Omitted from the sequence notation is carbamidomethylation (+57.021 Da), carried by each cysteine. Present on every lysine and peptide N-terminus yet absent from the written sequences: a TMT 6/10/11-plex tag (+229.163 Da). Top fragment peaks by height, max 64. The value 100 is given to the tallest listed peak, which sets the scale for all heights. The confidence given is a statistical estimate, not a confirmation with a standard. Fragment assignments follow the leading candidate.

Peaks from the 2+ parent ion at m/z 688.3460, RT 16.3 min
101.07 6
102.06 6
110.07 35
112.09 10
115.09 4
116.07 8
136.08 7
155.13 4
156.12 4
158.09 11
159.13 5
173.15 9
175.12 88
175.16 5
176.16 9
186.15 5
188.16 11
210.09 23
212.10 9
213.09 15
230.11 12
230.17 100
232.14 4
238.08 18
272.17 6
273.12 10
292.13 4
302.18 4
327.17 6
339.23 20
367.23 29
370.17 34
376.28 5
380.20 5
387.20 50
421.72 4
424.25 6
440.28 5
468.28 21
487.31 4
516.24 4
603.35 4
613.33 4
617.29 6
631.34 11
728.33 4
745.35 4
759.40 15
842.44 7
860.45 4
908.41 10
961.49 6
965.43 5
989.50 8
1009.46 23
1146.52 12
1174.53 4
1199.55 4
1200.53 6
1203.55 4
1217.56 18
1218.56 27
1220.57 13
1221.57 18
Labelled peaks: 175.12 -> y1 +R, 387.20 -> y3 +PD, 516.24 -> y4 +E, 617.29 -> y5 +T, 745.35 -> y6 +Q, 908.41 -> y7 +Y, 1009.46 -> y8 +T, 367.23 -> b1 +H, 468.28 -> b2 +T, 631.34 -> b3 +Y, 759.40 -> b4 +Q, 380.20 -> b4(2+), 860.45 -> b5 +T, 989.50 -> b6 +E, 158.09 -> y1-17, 273.12 -> y2-17, 370.17 -> y3-17, 728.33 -> y6-17, 613.33 -> b3-18, 842.44 -> b5-18, 421.72 -> b5-18(2+), 339.23 -> a1, 440.28 -> a2, 603.35 -> a3, 961.49 -> a6, 212.10 -> internal-QT-18, 213.09 -> internal-PD, 230.11 -> internal-QT, 292.13 -> internal-YQ, 101.07 -> imm(Q), 102.06 -> imm(E), 110.07 -> imm(H), 112.09 -> imm(R-17), 136.08 -> imm(Y), 230.17 -> tag ion
Likeliest peptide: HTYQTEPDR
ID confidence: near certain, 99%
Mods: only the fixed ones | Calculated monoisotopic mass: 1374.6731 Da | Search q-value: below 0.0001 | Protein's organism: Mus musculus | Observed mass: 1374.677 Da | Residues the ladder does not order: P7-D8

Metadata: Species of origin: Mus musculus. Recorded for this sample: material: skeletal muscle. The peptides come from proteins digested with trypsin. Data acquired on Q Exactive HF.